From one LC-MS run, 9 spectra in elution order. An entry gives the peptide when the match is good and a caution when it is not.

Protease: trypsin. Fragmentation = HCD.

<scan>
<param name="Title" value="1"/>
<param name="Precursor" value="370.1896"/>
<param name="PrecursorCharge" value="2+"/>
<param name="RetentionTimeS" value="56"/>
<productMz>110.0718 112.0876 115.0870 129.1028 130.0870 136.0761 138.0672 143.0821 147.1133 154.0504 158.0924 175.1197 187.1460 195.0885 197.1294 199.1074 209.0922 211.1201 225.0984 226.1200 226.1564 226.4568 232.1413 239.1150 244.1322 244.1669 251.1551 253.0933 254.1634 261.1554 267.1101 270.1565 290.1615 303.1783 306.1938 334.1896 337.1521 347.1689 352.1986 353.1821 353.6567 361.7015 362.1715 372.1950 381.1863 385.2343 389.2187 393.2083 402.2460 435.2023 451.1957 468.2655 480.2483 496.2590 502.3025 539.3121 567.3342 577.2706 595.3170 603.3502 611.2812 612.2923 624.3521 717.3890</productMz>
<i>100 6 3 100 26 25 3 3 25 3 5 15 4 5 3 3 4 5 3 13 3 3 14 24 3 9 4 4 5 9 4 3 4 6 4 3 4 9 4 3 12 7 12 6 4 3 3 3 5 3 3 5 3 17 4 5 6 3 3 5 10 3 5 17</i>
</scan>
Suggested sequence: TPPPDGR (0.35); or AAEHSPK (0.10)
Peak annotations (top candidate): [(175.12, "y(1)+"), (232.14, "y(2)+"), (347.17, "y(3)+"), (112.09, "Imm-R-NH3"), (158.09, "y(1)-NH3+"), (199.11, "b(2)+")]

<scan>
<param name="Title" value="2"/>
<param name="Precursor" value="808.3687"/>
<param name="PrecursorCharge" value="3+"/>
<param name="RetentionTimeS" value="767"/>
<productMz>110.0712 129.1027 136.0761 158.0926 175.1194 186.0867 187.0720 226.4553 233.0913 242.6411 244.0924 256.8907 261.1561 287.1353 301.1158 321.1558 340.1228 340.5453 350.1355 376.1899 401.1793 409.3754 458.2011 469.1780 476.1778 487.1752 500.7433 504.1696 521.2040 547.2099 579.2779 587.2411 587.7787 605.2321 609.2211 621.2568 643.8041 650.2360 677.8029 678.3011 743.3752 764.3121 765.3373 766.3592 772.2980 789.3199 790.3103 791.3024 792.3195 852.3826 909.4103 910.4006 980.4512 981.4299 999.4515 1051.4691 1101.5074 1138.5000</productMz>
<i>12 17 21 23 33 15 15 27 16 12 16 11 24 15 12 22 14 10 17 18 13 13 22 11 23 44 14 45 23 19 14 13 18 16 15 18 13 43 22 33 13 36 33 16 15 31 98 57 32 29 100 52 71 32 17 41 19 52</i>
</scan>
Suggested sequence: DKRPDMANATGQSAAGSSSQSSNR (0.90)
Share of listed intensity explained: 33%
Cleavages seen: 10 of 23
Order not shown by the fragments: D1-A9, T10-G11, S18-S21, S22-N23
Peak annotations: [(909.41, "y(9)+"), (980.45, "y(10)+"), (1138.50, "y(12)+"), (1051.47, "y(11)+"), (765.34, "y(7)+"), (678.30, "b(13)-NH3++"), (175.12, "y(1)+"), (852.38, "y(8)+"), (158.09, "y(1)-NH3+"), (677.80, "b(13)-H2O++"), (376.19, "y(3)+"), (999.45, "b(9)+"), (287.14, "y(5)-H2O++"), (579.28, "b(11)++")]

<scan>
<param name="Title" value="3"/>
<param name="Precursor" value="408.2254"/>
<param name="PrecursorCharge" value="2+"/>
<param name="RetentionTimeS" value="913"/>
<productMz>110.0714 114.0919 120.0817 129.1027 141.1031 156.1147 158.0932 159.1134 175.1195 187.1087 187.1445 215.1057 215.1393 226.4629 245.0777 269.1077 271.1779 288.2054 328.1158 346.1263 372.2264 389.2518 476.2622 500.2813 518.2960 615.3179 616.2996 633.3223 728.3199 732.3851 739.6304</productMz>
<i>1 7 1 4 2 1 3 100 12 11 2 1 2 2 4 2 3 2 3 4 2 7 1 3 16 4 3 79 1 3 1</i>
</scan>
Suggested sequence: no peptide assigned

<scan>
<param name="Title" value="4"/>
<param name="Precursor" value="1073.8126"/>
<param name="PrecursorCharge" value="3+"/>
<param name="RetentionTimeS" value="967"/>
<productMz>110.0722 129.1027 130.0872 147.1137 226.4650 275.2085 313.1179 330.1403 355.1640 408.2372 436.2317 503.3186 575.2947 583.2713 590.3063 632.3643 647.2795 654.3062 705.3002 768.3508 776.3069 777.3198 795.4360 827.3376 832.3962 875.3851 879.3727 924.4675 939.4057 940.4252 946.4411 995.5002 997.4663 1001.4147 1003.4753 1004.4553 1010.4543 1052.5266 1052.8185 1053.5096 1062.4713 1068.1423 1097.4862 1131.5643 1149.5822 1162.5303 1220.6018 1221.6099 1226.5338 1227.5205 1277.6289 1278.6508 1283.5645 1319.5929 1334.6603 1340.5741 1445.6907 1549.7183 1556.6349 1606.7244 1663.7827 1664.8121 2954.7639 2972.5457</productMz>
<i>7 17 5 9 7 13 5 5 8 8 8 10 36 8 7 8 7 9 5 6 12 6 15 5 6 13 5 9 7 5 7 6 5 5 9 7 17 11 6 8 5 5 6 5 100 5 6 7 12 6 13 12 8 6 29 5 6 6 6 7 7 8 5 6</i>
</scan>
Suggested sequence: no reliable match

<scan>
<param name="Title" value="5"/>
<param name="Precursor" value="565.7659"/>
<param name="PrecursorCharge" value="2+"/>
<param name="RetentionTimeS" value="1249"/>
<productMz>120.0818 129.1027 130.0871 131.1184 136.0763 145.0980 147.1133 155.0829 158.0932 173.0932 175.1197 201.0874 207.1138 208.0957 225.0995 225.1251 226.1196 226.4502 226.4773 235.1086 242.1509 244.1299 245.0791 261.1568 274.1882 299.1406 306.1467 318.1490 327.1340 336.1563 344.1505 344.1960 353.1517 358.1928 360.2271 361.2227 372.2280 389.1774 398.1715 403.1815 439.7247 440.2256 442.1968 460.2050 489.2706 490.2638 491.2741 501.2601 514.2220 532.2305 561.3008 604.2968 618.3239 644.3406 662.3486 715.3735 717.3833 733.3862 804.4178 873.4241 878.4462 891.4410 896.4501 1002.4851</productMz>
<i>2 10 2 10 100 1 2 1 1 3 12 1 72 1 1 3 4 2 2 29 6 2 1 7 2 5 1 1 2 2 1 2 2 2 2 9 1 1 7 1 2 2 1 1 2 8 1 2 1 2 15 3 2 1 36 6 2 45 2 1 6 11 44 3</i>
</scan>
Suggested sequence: not identified
Several fragments fit a peptide of similar m/z: AYYATAESVR (2+, m/z 565.78): y(1)+ 175.12, b(2)+ 235.11, y(2)+ 274.19, b(3)+ 398.17, y(4)+ 490.26, y(5)+ 561.30, y(6)+ 662.35, y(7)+ 733.39, y(8)+ 896.45

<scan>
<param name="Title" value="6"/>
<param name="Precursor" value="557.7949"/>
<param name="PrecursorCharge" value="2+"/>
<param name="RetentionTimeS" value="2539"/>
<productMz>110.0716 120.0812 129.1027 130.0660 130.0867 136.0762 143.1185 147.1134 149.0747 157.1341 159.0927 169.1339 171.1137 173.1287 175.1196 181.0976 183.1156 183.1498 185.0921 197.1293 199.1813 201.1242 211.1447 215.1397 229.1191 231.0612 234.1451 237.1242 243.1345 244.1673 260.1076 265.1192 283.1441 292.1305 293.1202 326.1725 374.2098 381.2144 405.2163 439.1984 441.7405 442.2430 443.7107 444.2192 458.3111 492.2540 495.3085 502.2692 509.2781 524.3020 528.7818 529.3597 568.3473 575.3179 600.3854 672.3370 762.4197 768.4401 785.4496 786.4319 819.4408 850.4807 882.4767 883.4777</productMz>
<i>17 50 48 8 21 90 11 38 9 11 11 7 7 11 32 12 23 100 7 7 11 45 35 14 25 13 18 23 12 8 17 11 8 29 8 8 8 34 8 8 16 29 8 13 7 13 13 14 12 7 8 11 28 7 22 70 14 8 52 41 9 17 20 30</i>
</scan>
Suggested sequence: DDVGQAAGLLR (0.75)
Peak annotations: [(175.12, "y(1)+"), (600.39, "y(6)+"), (231.06, "b(2)+"), (768.44, "y(8)-NH3+"), (458.31, "y(4)+")]

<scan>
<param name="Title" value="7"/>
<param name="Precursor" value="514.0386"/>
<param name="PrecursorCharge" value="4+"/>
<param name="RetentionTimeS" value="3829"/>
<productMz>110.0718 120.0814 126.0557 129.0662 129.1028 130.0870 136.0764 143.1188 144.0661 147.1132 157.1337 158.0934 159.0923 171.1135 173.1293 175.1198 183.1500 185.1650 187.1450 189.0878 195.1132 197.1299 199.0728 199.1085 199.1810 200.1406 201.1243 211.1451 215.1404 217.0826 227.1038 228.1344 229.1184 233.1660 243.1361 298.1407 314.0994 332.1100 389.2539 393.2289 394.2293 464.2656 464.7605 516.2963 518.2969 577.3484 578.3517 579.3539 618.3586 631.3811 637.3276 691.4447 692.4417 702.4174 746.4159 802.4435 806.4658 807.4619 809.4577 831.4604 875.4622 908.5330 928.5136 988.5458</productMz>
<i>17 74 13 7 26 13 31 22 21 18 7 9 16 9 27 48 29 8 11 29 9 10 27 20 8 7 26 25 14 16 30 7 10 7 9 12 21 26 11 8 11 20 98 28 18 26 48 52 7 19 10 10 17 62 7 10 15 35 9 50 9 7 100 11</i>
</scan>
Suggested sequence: none found

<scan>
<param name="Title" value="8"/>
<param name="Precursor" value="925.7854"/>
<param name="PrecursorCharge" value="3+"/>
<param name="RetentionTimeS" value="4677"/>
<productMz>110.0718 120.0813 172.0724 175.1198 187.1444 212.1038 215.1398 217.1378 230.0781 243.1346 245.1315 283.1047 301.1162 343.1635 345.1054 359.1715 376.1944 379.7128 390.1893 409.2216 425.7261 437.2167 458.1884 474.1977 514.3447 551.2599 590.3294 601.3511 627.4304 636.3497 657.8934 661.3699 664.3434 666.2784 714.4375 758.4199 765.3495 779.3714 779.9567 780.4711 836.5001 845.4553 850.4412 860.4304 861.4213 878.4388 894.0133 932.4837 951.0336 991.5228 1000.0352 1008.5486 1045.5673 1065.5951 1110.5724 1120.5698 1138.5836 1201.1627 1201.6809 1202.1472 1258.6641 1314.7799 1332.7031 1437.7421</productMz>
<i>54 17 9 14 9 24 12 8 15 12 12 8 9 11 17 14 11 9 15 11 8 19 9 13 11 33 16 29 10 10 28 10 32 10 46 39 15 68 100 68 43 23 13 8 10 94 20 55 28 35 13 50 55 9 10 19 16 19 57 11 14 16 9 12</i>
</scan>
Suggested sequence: unknown

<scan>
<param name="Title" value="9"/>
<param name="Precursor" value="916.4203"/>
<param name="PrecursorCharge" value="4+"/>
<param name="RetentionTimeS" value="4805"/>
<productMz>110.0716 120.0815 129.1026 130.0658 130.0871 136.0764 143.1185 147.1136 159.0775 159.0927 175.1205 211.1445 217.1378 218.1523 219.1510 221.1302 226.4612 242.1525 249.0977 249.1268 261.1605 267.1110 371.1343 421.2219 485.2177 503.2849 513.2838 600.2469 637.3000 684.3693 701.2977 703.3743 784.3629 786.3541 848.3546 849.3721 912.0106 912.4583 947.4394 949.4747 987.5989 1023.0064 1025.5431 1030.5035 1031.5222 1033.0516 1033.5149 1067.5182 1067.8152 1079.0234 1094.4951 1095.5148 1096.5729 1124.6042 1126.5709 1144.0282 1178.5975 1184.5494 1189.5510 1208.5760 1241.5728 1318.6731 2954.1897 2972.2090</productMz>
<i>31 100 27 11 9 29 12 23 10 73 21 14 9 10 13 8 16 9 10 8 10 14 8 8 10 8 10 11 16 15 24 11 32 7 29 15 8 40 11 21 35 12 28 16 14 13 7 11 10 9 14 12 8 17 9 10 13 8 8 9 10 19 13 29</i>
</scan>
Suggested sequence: unassigned